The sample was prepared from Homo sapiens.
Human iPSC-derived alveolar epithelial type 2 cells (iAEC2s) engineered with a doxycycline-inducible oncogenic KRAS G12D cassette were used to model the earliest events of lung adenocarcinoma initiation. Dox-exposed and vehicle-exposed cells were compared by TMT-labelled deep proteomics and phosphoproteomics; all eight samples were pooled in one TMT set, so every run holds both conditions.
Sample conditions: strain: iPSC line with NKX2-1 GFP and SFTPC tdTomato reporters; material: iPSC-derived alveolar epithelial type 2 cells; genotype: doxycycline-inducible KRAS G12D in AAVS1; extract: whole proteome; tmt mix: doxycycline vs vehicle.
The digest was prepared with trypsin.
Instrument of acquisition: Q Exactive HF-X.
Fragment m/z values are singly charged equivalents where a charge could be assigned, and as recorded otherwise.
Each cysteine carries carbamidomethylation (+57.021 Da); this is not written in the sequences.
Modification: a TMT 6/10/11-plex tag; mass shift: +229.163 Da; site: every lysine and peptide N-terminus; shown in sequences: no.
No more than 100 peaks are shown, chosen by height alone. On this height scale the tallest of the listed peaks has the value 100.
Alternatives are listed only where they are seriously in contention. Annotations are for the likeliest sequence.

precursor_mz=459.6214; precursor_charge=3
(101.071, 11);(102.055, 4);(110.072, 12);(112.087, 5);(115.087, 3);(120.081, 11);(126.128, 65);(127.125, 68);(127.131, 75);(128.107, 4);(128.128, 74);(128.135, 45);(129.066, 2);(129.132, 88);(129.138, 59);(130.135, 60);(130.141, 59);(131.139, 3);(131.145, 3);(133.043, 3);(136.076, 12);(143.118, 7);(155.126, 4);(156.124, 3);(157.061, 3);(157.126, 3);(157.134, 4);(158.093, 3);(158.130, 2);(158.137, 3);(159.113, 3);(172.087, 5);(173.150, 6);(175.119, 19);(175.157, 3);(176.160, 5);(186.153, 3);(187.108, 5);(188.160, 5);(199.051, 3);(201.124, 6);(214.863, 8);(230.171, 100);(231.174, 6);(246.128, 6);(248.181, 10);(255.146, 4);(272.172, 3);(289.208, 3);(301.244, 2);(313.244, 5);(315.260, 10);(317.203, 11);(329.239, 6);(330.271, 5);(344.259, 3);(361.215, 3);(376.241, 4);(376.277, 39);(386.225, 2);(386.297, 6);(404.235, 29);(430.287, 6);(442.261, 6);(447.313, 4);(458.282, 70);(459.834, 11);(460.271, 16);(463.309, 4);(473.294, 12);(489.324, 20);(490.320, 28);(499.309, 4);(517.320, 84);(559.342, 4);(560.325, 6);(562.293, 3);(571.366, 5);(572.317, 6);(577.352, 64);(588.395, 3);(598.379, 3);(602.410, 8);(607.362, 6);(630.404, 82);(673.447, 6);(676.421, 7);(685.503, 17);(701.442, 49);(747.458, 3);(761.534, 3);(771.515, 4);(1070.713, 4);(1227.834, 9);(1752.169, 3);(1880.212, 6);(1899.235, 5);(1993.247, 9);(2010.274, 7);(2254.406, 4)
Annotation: 376.277 [y1], 490.320 [y2], 577.352 [y3], 676.421 [y4], 747.458 [y5], 317.203 [b1], 404.235 [b2], 517.320 [b3], 630.404 [b4], 701.442 [b5], 473.294 [y2-NH3], 559.342 [y3-H2O], 560.325 [y3-NH3], 386.225 [b2-H2O], 499.309 [b3-H2O], 289.208 [a1], 376.241 [a2], 489.324 [a3], 602.410 [a4], 673.447 [a5], 159.113 [int VS-CO], 187.108 [int VS], 201.124 [int SL], 230.171 [cleaved tag], 126.128 [tag reporter], 127.125 [tag reporter], 127.131 [tag reporter], 128.128 [tag reporter], 128.135 [tag reporter], 129.132 [tag reporter], 129.138 [tag reporter], 130.135 [tag reporter], 130.141 [tag reporter], 131.139 [tag reporter], 131.145 [tag reporter], 231.174 [cleaved tag+i]
Putative peptide: SSLLAVSNK
Conf.: almost certain
Alternatives: none in contention
Modified residues: only the fixed ones
Precursor error: -1.2 ppm
Intensity explained: 73%
Cleavages seen: 8 of 8
From protein: Nuclear pore complex protein Nup214 (NUP214, P35658)
Observed mass: 1375.842 Da